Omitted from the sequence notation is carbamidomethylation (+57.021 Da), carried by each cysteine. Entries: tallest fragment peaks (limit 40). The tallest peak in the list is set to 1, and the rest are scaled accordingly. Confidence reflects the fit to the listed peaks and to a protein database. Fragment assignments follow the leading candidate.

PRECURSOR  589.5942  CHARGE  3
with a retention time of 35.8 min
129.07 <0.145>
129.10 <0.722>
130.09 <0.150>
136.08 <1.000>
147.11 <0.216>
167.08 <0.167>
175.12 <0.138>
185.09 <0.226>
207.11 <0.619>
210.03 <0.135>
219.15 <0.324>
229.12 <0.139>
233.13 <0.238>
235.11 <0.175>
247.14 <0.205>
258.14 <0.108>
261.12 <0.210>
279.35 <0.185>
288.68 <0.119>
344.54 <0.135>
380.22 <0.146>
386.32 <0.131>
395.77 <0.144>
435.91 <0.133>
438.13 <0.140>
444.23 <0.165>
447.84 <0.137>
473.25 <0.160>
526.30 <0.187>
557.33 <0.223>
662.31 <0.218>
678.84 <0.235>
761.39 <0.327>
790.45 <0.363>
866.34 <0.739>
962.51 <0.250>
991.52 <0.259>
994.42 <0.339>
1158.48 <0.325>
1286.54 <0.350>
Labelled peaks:
- 175.12: y1 +R
- 866.34: y7
- 994.42: y8 +K
- 1286.54: y10 +EY
- 235.11: b2 +YA
- 207.11: a2
- 136.08: imm Y
Sequences that fit: {"YAFVEYKDAESCER": 0.90}
Molecular formula: C77H111N19O27S; Calculated mass: 1765.7618 Da; Bonds covered: 5 of 13; Protein: Slr1p (SLR1, A0A1D8PIP0); Protein positions: 46-59; Species: Candida albicans

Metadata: Sample from Candida albicans. The sample: strain: T0; genotype: wild type; material: cells; medium: YPD; time: exponential phase (OD 1.0-1.5). The protease used was trypsin. The mass spectrometer was Q Exactive.